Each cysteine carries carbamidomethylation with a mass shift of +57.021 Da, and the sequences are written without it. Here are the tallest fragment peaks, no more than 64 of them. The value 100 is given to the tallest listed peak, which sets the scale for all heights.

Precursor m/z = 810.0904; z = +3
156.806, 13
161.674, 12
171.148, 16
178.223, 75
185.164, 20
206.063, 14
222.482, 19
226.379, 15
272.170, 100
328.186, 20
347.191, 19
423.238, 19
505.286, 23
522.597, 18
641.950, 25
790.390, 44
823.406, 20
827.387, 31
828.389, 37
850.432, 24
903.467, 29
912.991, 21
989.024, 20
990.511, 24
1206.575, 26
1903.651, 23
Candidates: {"VTASVAAALPAGAAASESIADSAVAEK": "60%"}
Precursor neutral mass: 2427.249 Da
Peak annotations: 347.191: y3+, 790.390: y8+, 903.467: y9+, 990.511: y10+, 1206.575: y12+

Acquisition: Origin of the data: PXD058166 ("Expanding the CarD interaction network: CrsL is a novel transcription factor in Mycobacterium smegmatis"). Species sampled: Mycolicibacterium smegmatis. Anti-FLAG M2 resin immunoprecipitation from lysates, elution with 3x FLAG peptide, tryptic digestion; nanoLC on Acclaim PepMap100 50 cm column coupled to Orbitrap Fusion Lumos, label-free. Proteins were cut into peptides with trypsin. Peptides were fragmented with HCD and the spectra were recorded on Orbitrap Fusion Lumos.